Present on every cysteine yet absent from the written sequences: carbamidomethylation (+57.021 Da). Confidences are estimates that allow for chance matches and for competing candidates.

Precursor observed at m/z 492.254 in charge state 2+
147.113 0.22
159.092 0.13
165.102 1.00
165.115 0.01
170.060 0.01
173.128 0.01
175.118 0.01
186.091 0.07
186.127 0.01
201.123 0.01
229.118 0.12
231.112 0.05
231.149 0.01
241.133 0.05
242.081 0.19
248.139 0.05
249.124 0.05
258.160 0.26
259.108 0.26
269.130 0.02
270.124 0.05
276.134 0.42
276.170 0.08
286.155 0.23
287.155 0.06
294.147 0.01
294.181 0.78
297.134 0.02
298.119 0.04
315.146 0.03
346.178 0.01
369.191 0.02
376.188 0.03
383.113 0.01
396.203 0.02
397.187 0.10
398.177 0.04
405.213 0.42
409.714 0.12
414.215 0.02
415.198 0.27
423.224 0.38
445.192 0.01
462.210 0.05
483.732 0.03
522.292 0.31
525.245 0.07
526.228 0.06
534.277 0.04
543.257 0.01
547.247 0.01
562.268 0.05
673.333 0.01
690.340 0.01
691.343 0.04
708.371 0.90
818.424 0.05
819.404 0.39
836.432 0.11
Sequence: FQWVEFK
Estimated confidence: high
PTMs: none
Formula: C50H66N10O11
Monoisotopic mass: 982.4913 Da
Intensity explained: 75%
Order not fixed by the main ion series: none
Fragment matches: 147.113 is y1 | 159.092 is immonium W | 201.123 is int. VE-CO | 229.118 is int. VE | 248.139 is a2 | 258.160 is int. WV-CO | 259.108 is b2-NH3 | 276.134 is b2 | 276.170 is y2-H2O | 286.155 is int. WV | 294.181 is y2 | 315.146 is int. QW | 346.178 is y5-NH3^2+ | 376.188 is int. VEF | 397.187 is int. WVE-H2O | 405.213 is y3-H2O | 409.714 is y6-H2O^2+ | 414.215 is int. QWV | 415.198 is int. WVE | 423.224 is y3 | 462.210 is b3 | 522.292 is y4 | 543.257 is int. QWVE | 562.268 is int. WVEF | 691.343 is y5-NH3 | 708.371 is y5 | 818.424 is y6-H2O | 819.404 is y6-NH3 | 836.432 is y6

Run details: organism=Arabidopsis thaliana. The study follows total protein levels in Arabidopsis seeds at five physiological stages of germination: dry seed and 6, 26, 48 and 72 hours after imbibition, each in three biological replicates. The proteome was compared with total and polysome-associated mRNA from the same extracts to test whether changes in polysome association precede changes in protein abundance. Sample conditions: strain: Columbia-0; material: germinating seeds; genotype: wild type; extract: total protein, chloroform/methanol precipitation, tryptic digest. Proteolysis was carried out with trypsin. Run on Q Exactive HF, fragmented with HCD.